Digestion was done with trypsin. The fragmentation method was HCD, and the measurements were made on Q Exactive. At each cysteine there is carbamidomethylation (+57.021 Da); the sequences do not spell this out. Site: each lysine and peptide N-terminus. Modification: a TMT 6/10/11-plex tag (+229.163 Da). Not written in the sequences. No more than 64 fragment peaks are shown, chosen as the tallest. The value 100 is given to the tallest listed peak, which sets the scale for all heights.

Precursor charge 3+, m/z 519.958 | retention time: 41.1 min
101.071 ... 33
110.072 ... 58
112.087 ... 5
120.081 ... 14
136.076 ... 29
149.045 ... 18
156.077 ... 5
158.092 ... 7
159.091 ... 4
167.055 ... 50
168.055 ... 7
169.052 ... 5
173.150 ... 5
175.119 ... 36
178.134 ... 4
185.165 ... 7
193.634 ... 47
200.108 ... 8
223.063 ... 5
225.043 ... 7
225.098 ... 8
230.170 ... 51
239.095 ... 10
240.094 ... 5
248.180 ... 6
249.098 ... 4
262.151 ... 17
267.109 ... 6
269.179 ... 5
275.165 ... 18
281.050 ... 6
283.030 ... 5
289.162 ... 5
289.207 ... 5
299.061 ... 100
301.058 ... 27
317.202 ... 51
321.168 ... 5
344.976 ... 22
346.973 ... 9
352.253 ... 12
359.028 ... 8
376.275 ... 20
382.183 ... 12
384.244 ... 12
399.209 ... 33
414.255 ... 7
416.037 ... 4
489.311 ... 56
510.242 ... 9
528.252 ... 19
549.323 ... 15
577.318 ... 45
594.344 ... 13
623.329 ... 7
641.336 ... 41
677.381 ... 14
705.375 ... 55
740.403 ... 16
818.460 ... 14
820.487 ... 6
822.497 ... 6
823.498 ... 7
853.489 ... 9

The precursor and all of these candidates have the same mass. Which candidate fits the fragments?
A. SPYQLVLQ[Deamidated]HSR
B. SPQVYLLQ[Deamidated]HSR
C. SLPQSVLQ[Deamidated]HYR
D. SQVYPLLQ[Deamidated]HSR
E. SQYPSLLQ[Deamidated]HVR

Option A, SPYQLVLQ[Deamidated]HSR. b and y ions matched: 14 for A, 9 for B, 2 for C, 8 for D and 4 for E.

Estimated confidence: confident, 99%
Explained peaks:
Q immonium 101.071
H immonium 110.072
R-NH3 immonium 112.087
Y immonium 136.076
y1-NH3 158.092
y1 175.119
y3^2 200.108
internal HS 225.098
whole tag 230.170
y2 262.151
internal Q[Deamidated]H 267.109
a1 289.207
b1 317.202
y5^2 321.168
y3-NH3 382.183
y3 399.209
b2 414.255
y4-H2O 510.242
y4 528.252
a3 549.323
b3 577.318
y5-H2O 623.329
y5 641.336
a4 677.381
b4 705.375
y6 740.403
b5 818.460
y7 853.489